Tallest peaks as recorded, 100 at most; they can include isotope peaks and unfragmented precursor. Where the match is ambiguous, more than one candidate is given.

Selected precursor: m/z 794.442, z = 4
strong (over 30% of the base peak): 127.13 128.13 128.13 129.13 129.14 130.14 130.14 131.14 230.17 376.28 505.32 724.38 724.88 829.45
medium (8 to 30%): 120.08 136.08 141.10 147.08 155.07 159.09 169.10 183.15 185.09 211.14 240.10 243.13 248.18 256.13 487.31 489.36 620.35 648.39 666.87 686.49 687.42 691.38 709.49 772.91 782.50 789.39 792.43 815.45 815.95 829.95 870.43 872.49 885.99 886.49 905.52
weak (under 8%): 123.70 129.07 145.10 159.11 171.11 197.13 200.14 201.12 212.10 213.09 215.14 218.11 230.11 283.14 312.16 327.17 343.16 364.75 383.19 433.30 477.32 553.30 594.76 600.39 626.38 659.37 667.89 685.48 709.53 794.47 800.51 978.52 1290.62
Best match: SSRPVFDWK(+229.16)DPLILEEQLTADEK(+229.16)
Certainty: 0.90
Alternative assignments: none found
PTMs: a TMT 6/10/11-plex tag on K9 and a TMT 6/10/11-plex tag on K23
Matched intensity: 75%
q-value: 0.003
Protein match: Glutaryl-CoA dehydrogenase, mitochondrial (Gcdh, Q60759)
Residues: 43-65
Protein's organism: Mus musculus
Order not shown by the fragments: S1-D7, W8-K9, L14-Q17
Explained peaks:
  376.28 y1
  505.32 y2
  620.35 y3
  691.38 y4
  792.43 y5
  905.52 y6
  789.39 b7
  666.87 b9(2+)
  724.38 b10(2+)
  772.91 b11(2+)
  829.45 b12(2+)
  553.30 b12(3+)
  885.99 b13(2+)
  487.31 y2-18
  147.08 a2
  183.15 int. PL-28
  185.09 int. DP-28
  197.13 int. PV
  211.14 int. PL
  213.09 int. DP
  215.14 int. LT
  243.13 int. LE
  659.37 int. DWK(+229.16)
  120.08 immonium F
  159.09 immonium W
  230.17 cleaved tag
  127.13 tag reporter
  128.13 tag reporter
  128.13 tag reporter
  129.13 tag reporter
  129.14 tag reporter
  130.14 tag reporter
  130.14 tag reporter
  131.14 tag reporter
  724.88 b10(2+) iso1
  829.95 b12(2+) iso1
  886.49 b13(2+) iso1

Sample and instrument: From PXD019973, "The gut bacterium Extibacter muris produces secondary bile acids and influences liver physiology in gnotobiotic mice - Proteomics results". Taxonomy: Mus musculus. Sample details: material: liver. Enzyme used for proteolysis: trypsin. The spectra were recorded on Q Exactive HF.